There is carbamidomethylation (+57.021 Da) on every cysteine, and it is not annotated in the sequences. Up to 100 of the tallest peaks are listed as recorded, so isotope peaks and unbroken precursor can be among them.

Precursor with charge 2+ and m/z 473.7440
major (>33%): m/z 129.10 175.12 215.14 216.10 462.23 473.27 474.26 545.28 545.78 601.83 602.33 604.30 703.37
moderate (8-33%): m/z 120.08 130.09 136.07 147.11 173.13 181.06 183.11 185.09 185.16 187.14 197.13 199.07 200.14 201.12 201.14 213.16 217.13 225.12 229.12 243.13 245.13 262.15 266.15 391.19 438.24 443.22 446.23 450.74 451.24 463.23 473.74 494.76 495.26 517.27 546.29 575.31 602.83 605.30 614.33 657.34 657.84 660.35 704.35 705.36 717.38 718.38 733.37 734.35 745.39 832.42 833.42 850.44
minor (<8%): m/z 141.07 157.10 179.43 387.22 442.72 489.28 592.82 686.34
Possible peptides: {"ELEIAESR": 0.99}
Modified residues: none | Molecular formula: C39H67N11O16 | Calculated mass: 945.4767 Da | Error: -3.5 ppm | Intensity explained: 19% | Backbone bonds with an ion: 6 of 7 | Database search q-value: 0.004 | Protein match: CRAL-TRIO domain-containing protein (unc-73, O61528) | Species: Caenorhabditis elegans
Ion assignments: 175.12 (y1); 262.15 (y2); 391.19 (y3); 462.23 (y4); 575.31 (y5); 704.35 (y6); 243.13 (b2); 686.34 (y6-H2O); 225.12 (b2-H2O); 215.14 (a2); 473.74 (precursor^2+); 463.23 (y4 iso1)

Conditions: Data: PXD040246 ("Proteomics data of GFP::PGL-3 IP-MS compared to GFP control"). Sampled organism(s): Caenorhabditis elegans. Sample details: material: embryos; treatment: heat stress (26 °C); extract: GFP-Trap immunoprecipitation. Proteolytic enzyme: trypsin. Fragment spectra were generated by HCD and measured on Orbitrap Exploris 480.